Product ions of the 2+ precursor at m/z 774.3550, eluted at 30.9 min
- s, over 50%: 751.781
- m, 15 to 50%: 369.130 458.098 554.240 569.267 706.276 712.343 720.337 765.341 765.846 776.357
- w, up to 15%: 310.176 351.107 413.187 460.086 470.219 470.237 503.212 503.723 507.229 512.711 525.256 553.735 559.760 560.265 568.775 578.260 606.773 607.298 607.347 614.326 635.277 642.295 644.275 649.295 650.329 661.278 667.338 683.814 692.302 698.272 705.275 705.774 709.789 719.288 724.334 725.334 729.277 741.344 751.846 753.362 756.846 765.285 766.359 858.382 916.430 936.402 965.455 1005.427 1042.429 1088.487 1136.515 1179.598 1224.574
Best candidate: C(+57.02)AHPASMSVTPVYK
Confidence in the match: long shot, 35%
Also possible: none found
Fragment ions: {"y2": 310.18, "b3": 369.13, "b10-H2O++": 512.71, "y5": 607.35, "y12-NH3++": 650.33, "b13-H2O++": 692.30, "p-NH3++": 765.85, "b10": 1042.43, "y11": 1179.60}

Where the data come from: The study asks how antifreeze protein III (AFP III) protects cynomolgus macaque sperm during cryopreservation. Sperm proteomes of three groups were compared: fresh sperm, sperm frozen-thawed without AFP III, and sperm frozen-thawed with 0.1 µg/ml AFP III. Sample conditions: organism: Macaca fascicularis; material: sperm. Proteolytic enzyme: trypsin. The mass spectrometer was timsTOF Pro.